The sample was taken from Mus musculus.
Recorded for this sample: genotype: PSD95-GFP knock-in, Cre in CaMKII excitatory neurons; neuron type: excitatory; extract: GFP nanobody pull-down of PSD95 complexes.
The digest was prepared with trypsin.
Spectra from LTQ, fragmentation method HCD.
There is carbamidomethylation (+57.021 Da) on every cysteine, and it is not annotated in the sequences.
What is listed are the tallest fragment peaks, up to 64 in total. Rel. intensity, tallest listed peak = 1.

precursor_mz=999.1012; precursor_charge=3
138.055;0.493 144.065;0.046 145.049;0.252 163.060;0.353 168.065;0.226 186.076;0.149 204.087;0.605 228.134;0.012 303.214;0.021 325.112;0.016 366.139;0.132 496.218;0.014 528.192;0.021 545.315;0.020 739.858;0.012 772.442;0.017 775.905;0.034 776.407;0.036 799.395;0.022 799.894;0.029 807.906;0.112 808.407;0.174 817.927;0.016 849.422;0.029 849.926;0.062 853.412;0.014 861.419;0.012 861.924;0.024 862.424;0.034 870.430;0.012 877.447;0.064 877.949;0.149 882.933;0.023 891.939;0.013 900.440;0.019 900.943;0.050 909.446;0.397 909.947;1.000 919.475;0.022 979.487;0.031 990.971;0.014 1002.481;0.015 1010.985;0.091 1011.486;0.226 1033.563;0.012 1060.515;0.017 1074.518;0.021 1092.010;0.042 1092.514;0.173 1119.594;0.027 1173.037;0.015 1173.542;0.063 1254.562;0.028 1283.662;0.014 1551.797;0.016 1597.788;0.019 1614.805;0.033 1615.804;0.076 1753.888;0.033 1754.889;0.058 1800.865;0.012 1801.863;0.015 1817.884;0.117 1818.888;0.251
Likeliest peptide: FAN(HexNAc2Hex6)YSIM(ox)NLQNRK with an M+2 precursor
ID confidence: 90%
Modifications: an N-glycan of composition HexNAc2Hex6 on N3 and oxidation on M7 | Calculated mass: 2992.2741 Da | Intensity explained: 74% | Protein match: Glutamate receptor ionotropic, NMDA 1 (Grin1, P35438)
Annotated peaks: Y1(2+) iso1 (909.947), oxonium HexNAc (204.087), oxonium HexNAc fragment (138.055), Y1(2+) (909.446), Y1 iso1 (1818.888), Y2(2+) iso1 (1011.486), oxonium HexNAc-2H2O (168.065), Y0(2+) iso1 (808.407), Y3(2+) iso1 (1092.514), oxonium HexNAc-H2O (186.076), oxonium HexHexNAc (366.139), Y1 (1817.884), Y0(2+) (807.906), Y2(2+) (1010.985), Y0 iso1 (1615.804), Y4(2+) iso1 (1173.542), oxonium HexNAc fragment (144.065), Y3(2+) (1092.010), Y0 (1614.805), y9 (1119.594), y7 (919.475), y2 (303.214), oxonium Hex2HexNAc (528.192), y4 (545.315), y6 (772.442), Y4(2+) (1173.037), b4 (496.218), internal NL (228.134)